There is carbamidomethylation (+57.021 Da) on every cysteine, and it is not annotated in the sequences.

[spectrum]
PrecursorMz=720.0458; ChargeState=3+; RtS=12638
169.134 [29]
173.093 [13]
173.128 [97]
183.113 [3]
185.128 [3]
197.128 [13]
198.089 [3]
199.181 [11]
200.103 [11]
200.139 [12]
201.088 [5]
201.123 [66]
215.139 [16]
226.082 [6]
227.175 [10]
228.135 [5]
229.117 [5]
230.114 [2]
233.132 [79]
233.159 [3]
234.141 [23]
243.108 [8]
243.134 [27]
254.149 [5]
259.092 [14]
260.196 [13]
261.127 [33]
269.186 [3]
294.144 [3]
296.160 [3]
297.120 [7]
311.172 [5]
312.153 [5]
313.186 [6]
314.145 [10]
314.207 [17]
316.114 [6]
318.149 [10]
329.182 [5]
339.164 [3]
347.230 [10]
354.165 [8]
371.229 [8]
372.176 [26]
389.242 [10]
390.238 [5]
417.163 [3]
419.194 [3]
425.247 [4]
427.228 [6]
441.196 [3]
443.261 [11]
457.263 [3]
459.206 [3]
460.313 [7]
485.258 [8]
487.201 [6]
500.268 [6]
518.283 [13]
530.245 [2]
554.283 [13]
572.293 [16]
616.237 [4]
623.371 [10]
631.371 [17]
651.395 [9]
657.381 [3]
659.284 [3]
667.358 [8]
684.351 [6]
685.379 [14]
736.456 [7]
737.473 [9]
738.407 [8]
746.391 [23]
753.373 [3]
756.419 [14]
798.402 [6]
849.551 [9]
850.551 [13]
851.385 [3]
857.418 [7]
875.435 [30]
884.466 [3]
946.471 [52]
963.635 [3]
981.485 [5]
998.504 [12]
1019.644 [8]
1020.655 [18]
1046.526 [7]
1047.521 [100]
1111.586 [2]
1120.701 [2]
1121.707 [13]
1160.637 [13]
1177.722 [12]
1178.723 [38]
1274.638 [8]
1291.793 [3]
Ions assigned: 260.196 y2 +LK; 389.242 y3 +Q[+0.9840]; 518.283 y4 +E; 631.371 y5 +L; 746.391 y6 +D; 875.435 y7 +E; 946.471 y8 +A; 1047.521 y9 +T; 1274.638 y11 +NI; 201.123 b2 +SL; 314.207 b3 +L; 572.293 b5 +EE; 685.379 b6 +L; 756.419 b7 +A; 884.466 b8 +Q; 998.504 b9 +N; 1111.586 b10 +I; 371.229 y3-H2O; 500.268 y4-H2O; 857.418 y7-H2O; 183.113 b2-H2O; 425.247 b4-H2O; 554.283 b5-H2O; 667.358 b6-H2O; 738.407 b7-H2O; 981.485 b9-NH3; 173.128 a2; 657.381 a6; 173.093 int TA; 185.128 int LA; 197.128 int IT-H2O; 199.181 int LL-CO; 200.103 int AQ; 200.139 int NI-CO; 201.088 int AE; 215.139 int IT; 227.175 int LL; 228.135 int NI; 229.117 int DL; 243.108 int QN; 243.134 int LE; 259.092 int EE; 311.172 int NIT-H2O; 313.186 int LAQ; 314.145 int AQN; 316.114 int AED; 329.182 int NIT; 354.165 int LEE-H2O; 372.176 int LEE; 417.163 int TAED; 427.228 int LAQN; 485.258 int LLEE; 487.201 int EDLE
Best hit: SLLEELAQNITAEDLEQ[+0.9840]LK
Probability: 0.99
Formula: C93H156N22O36; Matched intensity: 64%; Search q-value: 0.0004; Measured neutral mass: 2157.116 Da

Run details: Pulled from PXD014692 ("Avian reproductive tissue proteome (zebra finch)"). Sample species: Taeniopygia guttata. Experimental condition: run type: fraction series; extract: RIPA buffer protein extract, SDS-PAGE in-gel tryptic digest. The proteins had been digested by trypsin. Fragmentation by HCD; spectra measured on Q Exactive.